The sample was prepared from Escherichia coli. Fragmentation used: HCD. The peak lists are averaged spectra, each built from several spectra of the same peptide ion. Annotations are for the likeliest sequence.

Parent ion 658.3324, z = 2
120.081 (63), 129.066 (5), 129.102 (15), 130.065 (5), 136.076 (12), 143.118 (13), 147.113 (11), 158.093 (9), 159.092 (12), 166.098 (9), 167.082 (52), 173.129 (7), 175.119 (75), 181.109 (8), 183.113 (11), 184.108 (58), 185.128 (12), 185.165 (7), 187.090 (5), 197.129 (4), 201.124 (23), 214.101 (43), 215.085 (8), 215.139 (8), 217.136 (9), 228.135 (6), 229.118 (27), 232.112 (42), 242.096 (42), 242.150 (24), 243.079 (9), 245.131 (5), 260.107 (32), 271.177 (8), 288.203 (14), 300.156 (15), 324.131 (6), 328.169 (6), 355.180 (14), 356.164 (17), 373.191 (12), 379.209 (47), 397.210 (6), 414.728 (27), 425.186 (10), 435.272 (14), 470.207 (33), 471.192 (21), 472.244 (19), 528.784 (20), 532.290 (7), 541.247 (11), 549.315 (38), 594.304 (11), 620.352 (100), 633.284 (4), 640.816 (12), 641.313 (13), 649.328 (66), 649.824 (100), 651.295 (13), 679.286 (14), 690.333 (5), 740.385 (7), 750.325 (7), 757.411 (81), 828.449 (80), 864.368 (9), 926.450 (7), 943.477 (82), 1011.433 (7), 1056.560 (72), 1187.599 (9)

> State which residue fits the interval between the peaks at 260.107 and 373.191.
The peaks are 113.084 apart, matching leucine or isoleucine (L/I) with residue mass 113.084.

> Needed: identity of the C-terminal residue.
Residue: arginine (R).

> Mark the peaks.
120.08 F immonium, 158.09 y1-NH3, 175.12 y1, 201.12 internal-LD-CO, 217.14 internal-ML-CO, 229.12 internal-LD, 232.11 a2, 242.10 b2-H2O, 243.08 b2-NH3, 245.13 internal-ML, 260.11 b2, 271.18 y2-NH3, 288.20 y2, 300.16 internal-LDA, 324.13 internal-DAH, 355.18 b3-H2O, 356.16 b3-NH3, 373.19 b3, 379.21 y6²⁺, 414.73 y7²⁺, 435.27 y3, 470.21 b4-H2O, 471.19 b4-NH3, 472.24 y8²⁺, 528.78 y9²⁺, 532.29 y4-NH3, 541.25 b5-H2O, 549.32 y4, 594.30 y10²⁺, 620.35 y5, 649.33 p-H2O²⁺, 649.82 p-NH3²⁺, 679.29 b6-NH3, 740.39 y6-NH3, 750.33 b7-NH3, 757.41 y6, 828.45 y7, 864.37 b8-NH3, 926.45 y8-NH3, 943.48 y8, 1011.43 b9-NH3, 1056.56 y9, 1187.60 y10

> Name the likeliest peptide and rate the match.
QMLDAHANFLR (confidence 0.99)